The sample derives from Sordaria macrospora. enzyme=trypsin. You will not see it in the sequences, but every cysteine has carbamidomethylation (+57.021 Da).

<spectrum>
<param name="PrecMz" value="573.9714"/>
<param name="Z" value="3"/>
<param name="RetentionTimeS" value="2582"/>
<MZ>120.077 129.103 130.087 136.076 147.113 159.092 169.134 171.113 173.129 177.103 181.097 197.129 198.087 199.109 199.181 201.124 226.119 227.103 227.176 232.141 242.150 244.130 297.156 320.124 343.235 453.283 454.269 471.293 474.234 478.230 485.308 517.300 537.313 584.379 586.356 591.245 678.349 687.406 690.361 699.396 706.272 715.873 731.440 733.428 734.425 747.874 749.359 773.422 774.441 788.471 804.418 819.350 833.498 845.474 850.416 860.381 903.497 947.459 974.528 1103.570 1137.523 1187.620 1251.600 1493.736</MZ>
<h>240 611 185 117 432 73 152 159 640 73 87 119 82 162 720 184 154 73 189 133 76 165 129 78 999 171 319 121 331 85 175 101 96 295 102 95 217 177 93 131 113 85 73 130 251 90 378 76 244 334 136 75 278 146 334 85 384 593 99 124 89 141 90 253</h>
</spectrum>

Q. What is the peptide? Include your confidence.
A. ILDKM[Oxidation]EADGFIQPVK
Match probability: 99%

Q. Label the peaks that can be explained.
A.
* 129.103 = y1-H2O
* 130.087 = y1-NH3
* 147.113 = y1
* 199.181 = a2
* 227.176 = b2
* 320.124 = int DGF
* 343.235 = y3
* 453.283 = y4-H2O
* 454.269 = y4-NH3
* 471.293 = y4
* 584.379 = y5
* 731.440 = y6
* 788.471 = y7
* 903.497 = y8
* 974.528 = y9
* 1103.570 = y10
* 1493.736 = y13

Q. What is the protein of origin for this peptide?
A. ABC transporter domain-containing protein (SMACR_05099, A0A8S8ZWU8), residues 358 to 372.

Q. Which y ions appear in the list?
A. y1, y3, y4, y5, y6, y7, y8, y9, y10 and y13.